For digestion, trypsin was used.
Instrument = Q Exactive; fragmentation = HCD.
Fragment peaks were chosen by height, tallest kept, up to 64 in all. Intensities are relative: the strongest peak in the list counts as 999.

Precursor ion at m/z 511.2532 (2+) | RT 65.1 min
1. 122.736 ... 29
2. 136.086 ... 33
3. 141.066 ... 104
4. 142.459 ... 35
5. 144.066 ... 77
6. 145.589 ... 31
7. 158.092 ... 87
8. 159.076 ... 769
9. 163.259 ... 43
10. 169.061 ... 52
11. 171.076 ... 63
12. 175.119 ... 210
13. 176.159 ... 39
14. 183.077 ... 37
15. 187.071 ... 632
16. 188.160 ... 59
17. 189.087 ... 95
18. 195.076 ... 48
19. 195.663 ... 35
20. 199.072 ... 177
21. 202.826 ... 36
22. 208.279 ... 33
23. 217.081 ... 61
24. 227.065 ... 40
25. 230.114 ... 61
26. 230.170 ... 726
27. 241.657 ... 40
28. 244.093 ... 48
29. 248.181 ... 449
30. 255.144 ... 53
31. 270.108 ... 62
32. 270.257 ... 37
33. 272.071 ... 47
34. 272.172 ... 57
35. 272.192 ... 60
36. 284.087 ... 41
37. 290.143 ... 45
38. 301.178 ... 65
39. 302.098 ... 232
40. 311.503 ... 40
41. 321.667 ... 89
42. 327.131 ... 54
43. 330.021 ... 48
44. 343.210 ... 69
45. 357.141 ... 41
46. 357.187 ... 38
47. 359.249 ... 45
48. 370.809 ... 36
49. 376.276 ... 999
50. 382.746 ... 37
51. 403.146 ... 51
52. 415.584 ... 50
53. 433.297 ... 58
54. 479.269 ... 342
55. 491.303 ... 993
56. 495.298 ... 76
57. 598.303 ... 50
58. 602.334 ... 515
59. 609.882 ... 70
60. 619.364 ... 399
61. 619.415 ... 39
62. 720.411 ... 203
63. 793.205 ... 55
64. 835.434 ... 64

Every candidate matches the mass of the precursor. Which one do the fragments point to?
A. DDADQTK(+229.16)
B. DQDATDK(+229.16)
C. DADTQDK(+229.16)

C

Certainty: good, 95%
Peak assignments: 376.276: y1; 491.303: y2; 159.076: a2; 230.170: intact tag; 187.071: b2; 602.334: y3-17; 619.364: y3; 302.098: b3; 720.411: y4; 199.072: int(DT-18); 189.087: int(DT-28); 835.434: y5; 217.081: int(DT); 230.114: int(TQ); 169.061: b2-18; 403.146: b4; 244.093: int(QD); 359.249: y1-17; 284.087: b3-18